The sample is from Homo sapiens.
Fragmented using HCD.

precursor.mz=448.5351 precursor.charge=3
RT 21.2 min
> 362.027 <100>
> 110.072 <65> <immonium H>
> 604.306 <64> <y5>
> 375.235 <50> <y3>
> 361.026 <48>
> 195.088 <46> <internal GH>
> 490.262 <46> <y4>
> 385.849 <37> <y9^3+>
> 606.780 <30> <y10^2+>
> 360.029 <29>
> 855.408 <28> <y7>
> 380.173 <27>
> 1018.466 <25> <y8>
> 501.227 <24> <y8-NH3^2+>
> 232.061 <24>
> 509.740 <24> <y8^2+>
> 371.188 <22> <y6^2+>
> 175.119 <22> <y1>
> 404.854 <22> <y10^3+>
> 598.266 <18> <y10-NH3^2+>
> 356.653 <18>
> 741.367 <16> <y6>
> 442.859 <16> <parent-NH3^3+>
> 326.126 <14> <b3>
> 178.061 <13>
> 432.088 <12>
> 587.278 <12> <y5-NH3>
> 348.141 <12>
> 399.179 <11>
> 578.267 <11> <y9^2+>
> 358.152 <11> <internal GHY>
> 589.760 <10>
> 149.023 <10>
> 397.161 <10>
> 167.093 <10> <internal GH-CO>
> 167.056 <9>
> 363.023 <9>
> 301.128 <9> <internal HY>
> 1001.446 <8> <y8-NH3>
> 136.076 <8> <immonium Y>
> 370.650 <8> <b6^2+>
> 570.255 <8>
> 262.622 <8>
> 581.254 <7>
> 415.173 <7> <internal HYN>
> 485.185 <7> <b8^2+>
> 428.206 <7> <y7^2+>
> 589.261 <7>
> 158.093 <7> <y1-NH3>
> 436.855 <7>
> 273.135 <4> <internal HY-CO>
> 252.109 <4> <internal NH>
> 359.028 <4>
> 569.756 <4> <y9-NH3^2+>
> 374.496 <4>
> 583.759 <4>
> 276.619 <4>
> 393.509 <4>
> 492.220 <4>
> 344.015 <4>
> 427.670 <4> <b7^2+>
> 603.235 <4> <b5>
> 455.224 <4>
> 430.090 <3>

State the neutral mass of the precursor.
It is 1342.583 Da, since (m/z − 1.00728) × 3 gives that value.

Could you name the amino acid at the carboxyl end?
R, arginine.

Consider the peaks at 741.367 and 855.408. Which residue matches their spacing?
It works out to 114.041, which fits asparagine (N) (residue mass 114.043).

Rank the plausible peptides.
MGHYNHNDSLR
Est. probability: 0.99